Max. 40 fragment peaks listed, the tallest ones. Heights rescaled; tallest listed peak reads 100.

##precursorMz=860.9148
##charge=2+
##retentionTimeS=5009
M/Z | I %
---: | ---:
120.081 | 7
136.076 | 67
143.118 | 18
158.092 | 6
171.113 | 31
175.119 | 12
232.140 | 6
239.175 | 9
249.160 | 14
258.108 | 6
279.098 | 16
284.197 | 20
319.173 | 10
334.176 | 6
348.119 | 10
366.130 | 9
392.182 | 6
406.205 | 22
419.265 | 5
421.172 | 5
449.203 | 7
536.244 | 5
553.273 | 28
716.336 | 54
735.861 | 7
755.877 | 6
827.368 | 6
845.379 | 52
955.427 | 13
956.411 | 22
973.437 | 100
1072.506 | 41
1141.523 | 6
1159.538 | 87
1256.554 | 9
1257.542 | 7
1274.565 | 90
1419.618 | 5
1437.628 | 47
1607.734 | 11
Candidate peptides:
#1 IGLYDSVQEYFSSGR | 0.99
Modifications: none
Elemental formula: C77H113N19O26
Error: +2.7 ppm
Share of listed intensity explained: 95%
Bonds covered: 14 of 14
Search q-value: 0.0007
Source protein: Mitochondrial brown fat uncoupling protein 1 (Ucp1, P12242)
Taxon: Mus musculus
Measured neutral mass: 1719.815 Da
Residues whose order the peaks leave open: none
Fragment matches:
imm. F 120.081
imm. Y 136.076
a2 143.118
y1-NH3 158.092
b2 171.113
y1 175.119
y2 232.140
int(QE) 258.108
int(YD) 279.098
b3 284.197
y3 319.173
int(GLY) 334.176
int(YDS-H2O) 348.119
int(YDS) 366.130
int(LYD) 392.182
y4 406.205
int(QEY) 421.172
int(GLYD) 449.203
y5-NH3 536.244
y5 553.273
y6 716.336
y7-H2O 827.368
y7 845.379
y8-H2O 955.427
y8-NH3 956.411
y8 973.437
y9 1072.506
y10-H2O 1141.523
y10 1159.538
y11-H2O 1256.554
y11-NH3 1257.542
y11 1274.565
y12-H2O 1419.618
y12 1437.628
y14 1607.734

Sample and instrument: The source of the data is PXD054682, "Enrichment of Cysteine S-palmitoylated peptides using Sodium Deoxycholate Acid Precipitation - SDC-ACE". Organisms in this study: Acyrthosiphon pisum and Mus musculus. Experimental condition: material: tissue membrane protein fraction (pooled TMT mix of six tissues); tmt channels: kidney, heart, brain, liver, brown adipose tissue, white adipose tissue (2 replicates each), tissue mixture; extract: SDC-ACE enriched de-palmitoylated peptides; method: TMTpro labelling, high pH RP fractionation, Orbitrap Exploris 480, HCD; fraction: high pH fraction 04. enzyme=trypsin. MS2 fragmentation method: HCD.